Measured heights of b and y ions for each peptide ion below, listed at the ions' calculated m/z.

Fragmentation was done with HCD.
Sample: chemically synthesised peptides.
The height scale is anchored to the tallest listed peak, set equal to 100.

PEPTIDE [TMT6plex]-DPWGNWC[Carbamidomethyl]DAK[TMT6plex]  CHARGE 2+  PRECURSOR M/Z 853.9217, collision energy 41
345.197,100 [b1]
376.276,26 [y1]
442.250,11 [b2]
447.313,57 [y2]
562.340,12 [y3]
628.329,7 [b3]
685.351,8 [b4]
722.370,17 [y4]
799.394,12 [b5]
908.450,8 [y5]
985.473,1 [b6]
1022.493,3 [y6]
1079.514,8 [y7]
1260.531,4 [b8]
1265.594,2 [y8]
1362.646,5 [y9]

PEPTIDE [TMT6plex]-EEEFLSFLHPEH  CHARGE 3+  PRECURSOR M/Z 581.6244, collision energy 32
156.077,32 [y1]
260.119,11 [y4(2+)]
285.119,7 [y2]
316.661,6 [y5(2+)]
359.213,2 [b1]
382.172,68 [y3]
390.195,9 [y6(2+)]
433.711,19 [y7(2+)]
488.255,10 [b2]
490.253,8 [y8(2+)]
519.231,22 [y4]
617.298,77 [b3]
632.315,19 [y5]
681.351,9 [b9(2+)]
764.366,100 [b4]
779.383,18 [y6]
794.398,13 [b11(2+)]
866.416,42 [y7]
877.450,18 [b5]
964.482,16 [b6]
979.500,5 [y8]
1111.551,8 [b7]
1224.635,6 [b8]

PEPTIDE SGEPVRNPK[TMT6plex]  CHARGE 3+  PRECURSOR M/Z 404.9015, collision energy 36
145.061,21 [b2]
237.168,7 [y2(2+)]
274.103,4 [b3]
372.240,9 [y4(2+)]
376.276,16 [y1]
421.774,18 [y5(2+)]
470.301,100 [y6(2+)]
473.328,25 [y2]
534.822,7 [y7(2+)]
563.333,13 [y8(2+)]
587.371,8 [y3]

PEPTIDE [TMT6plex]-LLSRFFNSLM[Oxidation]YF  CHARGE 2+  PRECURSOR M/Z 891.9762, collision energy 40
166.086,19 [y1]
329.150,30 [y2]
343.254,71 [b1]
456.338,39 [b2]
497.308,9 [b6(2+)]
543.370,21 [b3]
554.329,41 [b7(2+)]
597.845,100 [b8(2+)]
654.387,57 [b9(2+)]
699.471,10 [b4]
727.905,8 [b10(2+)]
846.540,4 [b5]
993.608,8 [b6]
1107.651,14 [b7]
1194.683,26 [b8]
1307.767,15 [b9]

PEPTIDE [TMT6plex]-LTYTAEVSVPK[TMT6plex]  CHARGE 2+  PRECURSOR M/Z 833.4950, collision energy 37
343.254,25 [b1]
376.276,11 [y1]
444.302,20 [b2]
473.328,100 [y2]
572.397,6 [y3]
607.365,13 [b3]
659.429,9 [y4]
708.413,15 [b4]
758.497,5 [y5]
779.450,13 [b5]
887.540,2 [y6]
908.493,27 [b6]
958.577,2 [y7]
1007.561,12 [b7]
1059.625,2 [y8]
1094.593,12 [b8]
1193.661,2 [b9]
1323.736,1 [y10]

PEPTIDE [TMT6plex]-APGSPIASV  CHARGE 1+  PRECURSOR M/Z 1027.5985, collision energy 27
301.207,37 [b1]
398.260,3 [b2]
455.282,5 [b3]
486.292,13 [y5]
542.314,45 [b4]
573.324,3 [y6]
727.398,100 [y8]
752.450,23 [b6]
823.488,22 [b7]
910.520,12 [b8]

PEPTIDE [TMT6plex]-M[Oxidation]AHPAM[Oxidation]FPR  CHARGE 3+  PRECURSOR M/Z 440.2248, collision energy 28
175.119,2 [y1]
272.172,4 [y2]
293.154,23 [b3(2+)]
319.160,1 [y5(2+)]
341.681,3 [b4(2+)]
367.686,100 [y6(2+)]
377.206,13 [b1]
448.243,13 [b2]
450.717,4 [b6(2+)]
524.251,3 [b7(2+)]
566.276,16 [y4]
585.302,44 [b3]
637.313,17 [y5]
734.365,25 [y6]

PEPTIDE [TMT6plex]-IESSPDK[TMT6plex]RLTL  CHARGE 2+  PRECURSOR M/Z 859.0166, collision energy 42
233.150,2 [y2]
343.254,43 [b1]
430.300,25 [y5(2+)]
472.297,43 [b2]
502.335,10 [y4]
536.340,2 [y7(2+)]
559.329,20 [b3]
608.353,2 [b7(2+)]
623.372,5 [y9(2+)]
646.361,22 [b4]
686.403,8 [b8(2+)]
793.469,5 [b10(2+)]
858.441,51 [b6]
859.593,100 [y5]
1071.672,8 [y7]
1158.704,5 [y8]
1215.698,2 [b7]
1245.736,13 [y9]
1374.779,11 [y10]

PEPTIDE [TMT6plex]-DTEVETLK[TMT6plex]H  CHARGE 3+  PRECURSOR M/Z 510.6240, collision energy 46
156.077,100 [y1]
257.171,5 [y2(2+)]
313.713,2 [y3(2+)]
345.197,31 [b1]
364.237,1 [y4(2+)]
446.245,18 [b2]
513.335,23 [y2]
575.287,62 [b3]
626.419,5 [y3]
674.356,19 [b4]
727.466,3 [y4]
803.398,15 [b5]
856.509,1 [y5]
904.446,4 [b6]